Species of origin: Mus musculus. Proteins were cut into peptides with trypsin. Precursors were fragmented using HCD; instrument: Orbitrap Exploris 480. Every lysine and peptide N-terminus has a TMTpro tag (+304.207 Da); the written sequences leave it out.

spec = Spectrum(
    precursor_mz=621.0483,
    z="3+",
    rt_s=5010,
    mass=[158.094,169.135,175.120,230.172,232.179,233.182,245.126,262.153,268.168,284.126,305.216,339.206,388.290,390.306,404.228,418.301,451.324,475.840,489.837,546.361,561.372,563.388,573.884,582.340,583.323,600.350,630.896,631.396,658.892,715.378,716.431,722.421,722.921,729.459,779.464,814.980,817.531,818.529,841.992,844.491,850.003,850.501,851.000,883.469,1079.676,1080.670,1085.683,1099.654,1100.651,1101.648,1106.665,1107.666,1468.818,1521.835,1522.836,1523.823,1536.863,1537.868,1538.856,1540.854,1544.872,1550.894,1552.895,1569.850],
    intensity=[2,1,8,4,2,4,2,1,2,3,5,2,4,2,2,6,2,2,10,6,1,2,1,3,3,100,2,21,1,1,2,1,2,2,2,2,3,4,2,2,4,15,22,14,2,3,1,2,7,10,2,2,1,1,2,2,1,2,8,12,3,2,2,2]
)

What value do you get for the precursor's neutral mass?
1860.123 Da, obtained as 3 × (m/z − 1.00728).

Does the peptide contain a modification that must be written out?
No, none to report.

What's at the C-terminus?
Arginine (R).

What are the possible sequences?
* LQKPADPVAASR (high)

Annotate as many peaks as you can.
175.120: y1 +R, 262.153: y2 +S, 404.228: y4 +AA, 600.350: y6 +PV, 715.378: y7 +D, 883.469: y9 +PA, 722.421: y11(2+) +QK, 418.301: b1 +L, 546.361: b2 +Q, 489.837: b3(2+) +K, 573.884: b5(2+) +PA, 631.396: b6(2+) +D, 729.459: b8(2+) +PV, 158.094: y1-NH3, 245.126: y2-NH3, 582.340: y6-H2O, 583.323: y6-NH3, 390.306: a1, 268.168: internal PVA, 284.126: internal PAD, 339.206: internal PVAA, 561.372: internal QK, 716.431: internal KPAD, 305.216: cleaved tag, 722.921: y11(2+) iso1

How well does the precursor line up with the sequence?
By calculation the m/z is 621.0432, which means an error of +8.2 ppm.

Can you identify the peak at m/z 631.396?
The peak at m/z 631.396 is b6(2+): the first 6 residues (LQKPAD), charge 2+.